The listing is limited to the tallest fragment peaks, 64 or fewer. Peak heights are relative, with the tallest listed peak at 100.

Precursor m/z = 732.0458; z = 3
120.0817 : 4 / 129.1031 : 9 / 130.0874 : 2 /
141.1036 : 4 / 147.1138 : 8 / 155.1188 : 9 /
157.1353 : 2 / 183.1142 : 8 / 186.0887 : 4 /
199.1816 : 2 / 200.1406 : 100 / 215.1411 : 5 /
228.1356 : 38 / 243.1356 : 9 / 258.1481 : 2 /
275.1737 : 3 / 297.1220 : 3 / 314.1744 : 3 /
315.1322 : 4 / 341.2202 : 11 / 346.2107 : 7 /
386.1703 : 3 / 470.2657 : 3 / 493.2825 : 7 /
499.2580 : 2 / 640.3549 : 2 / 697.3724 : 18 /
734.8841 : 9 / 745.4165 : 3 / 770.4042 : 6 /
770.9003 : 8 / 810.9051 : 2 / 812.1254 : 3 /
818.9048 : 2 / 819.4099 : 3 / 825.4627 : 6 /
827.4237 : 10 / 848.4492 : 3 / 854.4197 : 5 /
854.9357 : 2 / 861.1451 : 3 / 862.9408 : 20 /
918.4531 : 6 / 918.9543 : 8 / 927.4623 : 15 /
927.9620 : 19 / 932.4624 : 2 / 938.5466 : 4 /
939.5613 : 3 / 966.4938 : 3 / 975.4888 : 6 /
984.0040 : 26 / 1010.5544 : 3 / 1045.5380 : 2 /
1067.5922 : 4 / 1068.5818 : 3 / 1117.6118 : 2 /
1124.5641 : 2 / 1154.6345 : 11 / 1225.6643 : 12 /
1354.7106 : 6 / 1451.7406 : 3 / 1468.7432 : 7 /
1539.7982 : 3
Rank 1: NILEANANEASELKGFFAQK, very strong
Calculated monoisotopic mass: 2193.1066 Da
Share of listed intensity explained: 87%
Cleavages seen: 18 of 19
From protein: Hydrogenase accessory protein HypB (hypB, A0A4P6HM00)
Protein positions: 8-27
Measured neutral mass: 2193.116 Da
Residues the ladder does not order: N1-I2
Matched peaks: 120.0817 [F immonium], 129.1031 [y1-H2O], 130.0874 [y1-NH3], 147.1138 [y1], 186.0887 [int(AN)], 200.1406 [a2], 215.1411 [int(LE-CO)], 228.1356 [b2], 243.1356 [int(LE)], 258.1481 [y2-NH3], 275.1737 [y2], 297.1220 [int(EAN-H2O)], 314.1744 [int(LEA)], 315.1322 [int(EAN)], 341.2202 [b3], 346.2107 [y3], 386.1703 [int(EANA)], 470.2657 [b4], 493.2825 [y4], 640.3549 [y5], 697.3724 [y6], 734.8841 [y13++], 770.4042 [y14++], 770.9003 [y14++ M+1], 818.9048 [y15-NH3++], 819.4099 [y15-NH3++ M+1], 825.4627 [y7], 827.4237 [y15++], 854.4197 [y16-NH3++], 862.9408 [y16++], 918.4531 [y17-H2O++], 918.9543 [y17-NH3++], 927.4623 [y17++], 927.9620 [y17++ M+1], 938.5466 [y8], 975.4888 [y18-NH3++], 984.0040 [y18++], 1067.5922 [y9], 1154.6345 [y10], 1225.6643 [y11], 1354.7106 [y12], 1451.7406 [y13-NH3], 1468.7432 [y13], 1539.7982 [y14]

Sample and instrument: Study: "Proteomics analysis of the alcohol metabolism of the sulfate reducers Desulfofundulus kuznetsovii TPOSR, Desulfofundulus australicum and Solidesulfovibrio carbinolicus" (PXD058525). Conditions of this sample: material: cells; genotype: wild type; treatment: electron donor: ethanol; dose: 20 mM; medium: sulfate basal medium with cobalt and vitamin B12; time: mid-exponential phase. The enzyme used for digestion was trypsin. Mass spectrometer Orbitrap Exploris 480, fragmentation HCD.